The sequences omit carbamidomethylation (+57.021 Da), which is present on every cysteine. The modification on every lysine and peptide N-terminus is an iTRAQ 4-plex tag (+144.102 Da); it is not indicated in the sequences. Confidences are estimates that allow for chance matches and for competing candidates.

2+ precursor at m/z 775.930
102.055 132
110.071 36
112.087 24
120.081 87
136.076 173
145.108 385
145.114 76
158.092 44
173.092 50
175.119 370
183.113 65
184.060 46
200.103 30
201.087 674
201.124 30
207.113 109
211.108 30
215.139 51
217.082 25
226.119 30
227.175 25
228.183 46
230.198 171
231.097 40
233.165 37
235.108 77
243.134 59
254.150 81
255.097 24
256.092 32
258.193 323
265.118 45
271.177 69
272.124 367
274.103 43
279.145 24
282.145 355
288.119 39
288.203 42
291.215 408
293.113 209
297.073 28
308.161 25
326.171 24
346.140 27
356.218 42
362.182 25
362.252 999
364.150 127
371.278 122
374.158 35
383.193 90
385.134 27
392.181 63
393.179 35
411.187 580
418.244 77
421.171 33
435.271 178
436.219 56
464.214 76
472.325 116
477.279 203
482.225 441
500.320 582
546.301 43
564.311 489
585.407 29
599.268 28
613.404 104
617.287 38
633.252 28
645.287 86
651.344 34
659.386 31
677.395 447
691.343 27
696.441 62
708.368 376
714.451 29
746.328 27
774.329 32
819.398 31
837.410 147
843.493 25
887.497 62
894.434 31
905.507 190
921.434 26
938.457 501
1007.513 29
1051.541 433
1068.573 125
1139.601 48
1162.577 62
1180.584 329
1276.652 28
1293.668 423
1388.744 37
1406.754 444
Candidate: LLEITEGSEFLR 99%
Intensity explained: 45%; Bond coverage: 11 of 11; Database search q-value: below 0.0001; Source protein: Iron-sulfur cluster assembly 2 homolog, mitochondrial (Isca2, Q9DCB8); Protein's organism: Mus musculus; Precursor neutral mass: 1549.845 Da
Ions assigned:
* 175.119 = y1
* 288.203 = y2
* 435.271 = y3
* 564.311 = y4
* 651.344 = y5
* 708.368 = y6
* 837.410 = y7
* 938.457 = y8
* 1051.541 = y9
* 1180.584 = y10
* 1293.668 = y11
* 258.193 = b1
* 371.278 = b2
* 500.320 = b3
* 613.404 = b4
* 714.451 = b5
* 843.493 = b6
* 158.092 = y1-NH3
* 271.177 = y2-NH3
* 418.244 = y3-NH3
* 546.301 = y4-H2O
* 691.343 = y6-NH3
* 819.398 = y7-H2O
* 921.434 = y8-NH3
* 1162.577 = y10-H2O
* 1276.652 = y11-NH3
* 696.441 = b5-H2O
* 230.198 = a1
* 472.325 = a3
* 585.407 = a4
* 256.092 = int EGS-H2O
* 274.103 = int EGS
* 288.119 = int TEG
* 346.140 = int SEF-H2O
* 356.218 = int LEI
* 364.150 = int SEF
* 421.171 = int GSEF
* 102.055 = imm E
* 112.087 = imm R-NH3
* 120.081 = imm F
* 145.108 = cleaved tag

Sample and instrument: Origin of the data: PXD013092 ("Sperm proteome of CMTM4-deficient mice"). Organism(s): Mus musculus. Experimental condition: material: sperm; itraq mix: Cmtm4 knockout and wild type. Digested with trypsin. Data acquired on Q Exactive.